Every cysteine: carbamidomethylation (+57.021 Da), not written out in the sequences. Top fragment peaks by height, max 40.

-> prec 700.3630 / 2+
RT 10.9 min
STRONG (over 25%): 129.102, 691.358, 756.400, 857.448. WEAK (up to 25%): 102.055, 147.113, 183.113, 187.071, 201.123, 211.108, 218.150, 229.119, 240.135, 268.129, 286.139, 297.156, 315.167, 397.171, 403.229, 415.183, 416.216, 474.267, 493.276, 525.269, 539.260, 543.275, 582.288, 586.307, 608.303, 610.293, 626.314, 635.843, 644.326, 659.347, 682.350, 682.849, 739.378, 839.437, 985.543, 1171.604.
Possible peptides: {"EVGEKTPGQAGQAK": "99%"}
Modifications: none
Formula: C58H98N18O22
Theoretical neutral mass: 1398.7103 Da
Precursor mass error: +0.8 ppm
Matched intensity: 92%
Bond coverage: 11 of 13
Measured neutral mass: 1398.711 Da
Annotation: 756.400 = y8; 691.358 = prec-18(2+); 857.448 = y9; 129.102 = y1-18; 201.123 = a2; 626.314 = b6-18; 644.326 = b6; 586.307 = y12(2+); 985.543 = y10; 187.071 = internal GE; 1171.604 = y12; 218.150 = y2; 403.229 = y4; 474.267 = y5; 635.843 = y13(2+); 229.119 = b2; 147.113 = y1; 415.183 = b4; 659.347 = y7; 493.276 = y10(2+); 839.437 = y9-18; 211.108 = b2-18; 315.167 = internal GEK; 416.216 = internal GEKT; 297.156 = internal GEK-18; 739.378 = y8-17; 286.139 = b3; 543.275 = b5; 539.260 = internal PGQAGQ; 268.129 = b3-18; 397.171 = b4-18; 102.055 = a1; 525.269 = b5-18

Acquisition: Precursors were fragmented using HCD. Sample: chemically synthesised peptides.